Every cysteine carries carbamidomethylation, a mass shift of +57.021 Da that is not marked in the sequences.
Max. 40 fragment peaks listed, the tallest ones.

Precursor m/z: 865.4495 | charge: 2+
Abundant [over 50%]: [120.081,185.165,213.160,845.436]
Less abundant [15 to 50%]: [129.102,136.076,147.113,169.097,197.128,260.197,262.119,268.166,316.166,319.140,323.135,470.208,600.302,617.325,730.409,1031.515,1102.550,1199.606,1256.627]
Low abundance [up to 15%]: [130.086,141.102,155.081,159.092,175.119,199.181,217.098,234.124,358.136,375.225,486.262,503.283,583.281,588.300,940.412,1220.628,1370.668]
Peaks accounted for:
ion	m/z
y1 +K	147.113
y2 +L	260.197
y3 +D	375.225
y4 +Q	503.283
y5 +N	617.325
y6 +L	730.409
y7 +D	845.436
y8 +W	1031.515
y9 +A	1102.550
y10 +P	1199.606
y10²⁺	600.302
y11 +G	1256.627
y12 +N	1370.668
b2 +LV	213.160
y1-H2O	129.102
y1-NH3	130.086
a2	185.165
int(PA-CO)	141.102
int(GP)	155.081
int(PA)	169.097
int(FN-CO)	234.124
int(FN)	262.119
int(FNG)	319.140
int(NQD)	358.136
imm. F	120.081
imm. W	159.092
Candidate: LVFNGPAWDLNQDLK [99%]
Modified residues: none | Monoisotopic mass: 1728.8835 Da | Error: +0.5 ppm | Bonds covered: 13 of 14 | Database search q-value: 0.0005 | Precursor neutral mass: 1728.884 Da | Order not shown by the fragments: L1-V2

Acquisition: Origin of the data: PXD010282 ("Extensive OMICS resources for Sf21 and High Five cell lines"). Organisms in this study: Spodoptera frugiperda and Trichoplusia ni. Sample conditions: strain: Sf21; material: cells; extract: tryptic peptides, high pH reversed-phase prefractionated; method: MaxQuant Andromeda peak list, HCD FTMS. Enzymatic digestion was performed using trypsin. Fragment m/z values are singly charged equivalents where a charge could be assigned, and as recorded otherwise.